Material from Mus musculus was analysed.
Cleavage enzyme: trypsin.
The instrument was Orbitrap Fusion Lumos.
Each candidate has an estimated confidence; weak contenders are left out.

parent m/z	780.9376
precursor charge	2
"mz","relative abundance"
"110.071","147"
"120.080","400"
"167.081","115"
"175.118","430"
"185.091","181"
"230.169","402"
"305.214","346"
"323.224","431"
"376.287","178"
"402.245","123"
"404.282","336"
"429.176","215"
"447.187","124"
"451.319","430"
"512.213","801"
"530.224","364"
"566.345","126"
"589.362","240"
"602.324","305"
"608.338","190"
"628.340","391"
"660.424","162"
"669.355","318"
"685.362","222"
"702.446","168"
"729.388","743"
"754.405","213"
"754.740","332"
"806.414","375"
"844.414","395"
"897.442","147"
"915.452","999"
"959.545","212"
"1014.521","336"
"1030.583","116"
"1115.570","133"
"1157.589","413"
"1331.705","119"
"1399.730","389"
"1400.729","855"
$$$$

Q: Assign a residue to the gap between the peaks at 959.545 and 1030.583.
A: Difference 71.038, in line with alanine (A) (residue mass 71.037).

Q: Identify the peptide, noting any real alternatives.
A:
1. [TMTpro]-VGQLQEALNER (very high)

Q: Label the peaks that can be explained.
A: 175.118 -> y1, 305.214 -> intact tag, 376.287 -> a1, 404.282 -> b1, 589.362 -> b3, 602.324 -> y5, 702.446 -> b4, 959.545 -> b6, 1030.583 -> b7, 1157.589 -> y10

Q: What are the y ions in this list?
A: y1, y5 and y10.

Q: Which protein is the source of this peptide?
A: Leucine-rich repeat-containing protein 45 (Lrrc45, Q8CIM1), residues 284 to 294.

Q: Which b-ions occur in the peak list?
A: b1, b3, b4, b6 and b7.

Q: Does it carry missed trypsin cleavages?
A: There are none.